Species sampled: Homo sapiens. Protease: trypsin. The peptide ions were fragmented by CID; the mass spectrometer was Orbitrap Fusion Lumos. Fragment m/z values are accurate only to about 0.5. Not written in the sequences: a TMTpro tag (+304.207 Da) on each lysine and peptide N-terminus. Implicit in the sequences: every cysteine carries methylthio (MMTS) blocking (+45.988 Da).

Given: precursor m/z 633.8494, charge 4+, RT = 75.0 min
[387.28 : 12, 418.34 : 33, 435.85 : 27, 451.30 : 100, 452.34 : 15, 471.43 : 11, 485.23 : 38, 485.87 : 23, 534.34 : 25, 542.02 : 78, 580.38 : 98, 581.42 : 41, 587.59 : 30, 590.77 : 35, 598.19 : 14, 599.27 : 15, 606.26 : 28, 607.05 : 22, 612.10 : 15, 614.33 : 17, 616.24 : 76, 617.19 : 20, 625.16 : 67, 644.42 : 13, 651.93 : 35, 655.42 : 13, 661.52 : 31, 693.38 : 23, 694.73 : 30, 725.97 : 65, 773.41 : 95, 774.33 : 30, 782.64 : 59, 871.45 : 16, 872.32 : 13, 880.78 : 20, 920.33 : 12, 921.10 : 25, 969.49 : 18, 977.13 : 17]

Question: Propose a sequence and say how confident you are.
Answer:
1) LPEEPVLEDEQQQLEK - 99%

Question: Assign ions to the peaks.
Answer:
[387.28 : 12 unassigned, 418.34 : 33 b1+, 435.85 : 27 unassigned, 451.30 : 100 y1+, 452.34 : 15 y1+ 13C, 471.43 : 11 unassigned, 485.23 : 38 unassigned, 485.87 : 23 unassigned, 534.34 : 25 unassigned, 542.02 : 78 unassigned, 580.38 : 98 y2+, 581.42 : 41 y2+ 13C, 587.59 : 30 unassigned, 590.77 : 35 unassigned, 598.19 : 14 unassigned, 599.27 : 15 unassigned, 606.26 : 28 b8++, 607.05 : 22 unassigned, 612.10 : 15 unassigned, 614.33 : 17 unassigned, 616.24 : 76 unassigned, 617.19 : 20 unassigned, 625.16 : 67 unassigned, 644.42 : 13 b3+, 651.93 : 35 unassigned, 655.42 : 13 unassigned, 661.52 : 31 y8++, 693.38 : 23 y3+, 694.73 : 30 unassigned, 725.97 : 65 y9++, 773.41 : 95 b4+, 774.33 : 30 b4+ 13C, 782.64 : 59 y10++, 871.45 : 16 y12-H2O++, 872.32 : 13 unassigned, 880.78 : 20 y12++, 920.33 : 12 b13++, 921.10 : 25 unassigned, 969.49 : 18 b6+, 977.13 : 17 b14++]

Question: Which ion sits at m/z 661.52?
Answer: That's y8++ at m/z 661.52, in other words the last 8 residues (DEQQQLEK), charge 2+.